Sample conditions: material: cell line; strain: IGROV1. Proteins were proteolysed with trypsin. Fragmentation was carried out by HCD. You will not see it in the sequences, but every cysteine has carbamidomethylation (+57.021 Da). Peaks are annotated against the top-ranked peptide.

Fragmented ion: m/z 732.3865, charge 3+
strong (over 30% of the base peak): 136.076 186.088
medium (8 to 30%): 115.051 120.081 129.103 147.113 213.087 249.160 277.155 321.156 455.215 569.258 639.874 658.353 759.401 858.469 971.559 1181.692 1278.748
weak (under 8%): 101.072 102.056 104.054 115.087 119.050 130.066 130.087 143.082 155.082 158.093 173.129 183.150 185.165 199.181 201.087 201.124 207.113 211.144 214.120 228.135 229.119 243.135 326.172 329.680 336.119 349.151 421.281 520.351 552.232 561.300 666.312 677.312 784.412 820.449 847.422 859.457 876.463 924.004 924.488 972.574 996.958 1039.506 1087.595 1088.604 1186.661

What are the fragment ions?
136.076: immonium Y
186.088: b2
115.051: b1
658.353: y6
639.874: y12^2
759.401: y7
1278.748: y12
455.215: internal PDLE
569.258: internal PDLEN
129.103: y1-H2O
213.087: internal PD
147.113: y1
858.469: y8
321.156: a3
1181.692: y11
971.559: y9
201.124: y2-NH3
326.172: internal PDL
329.680: y6^2
349.151: b3
183.150: internal PL-CO
101.072: immonium Q
130.087: y1-NH3
102.056: immonium E
421.281: internal PPLL
666.312: internal PDLENP
243.135: internal LE
158.093: a2
229.119: internal DL
520.351: internal PPLLV
924.004: y17^2
211.144: internal PL
561.300: y5

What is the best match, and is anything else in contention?
[Carbamyl]-AAYPDLENPPLLVTPSQQAK (prob. 0.99)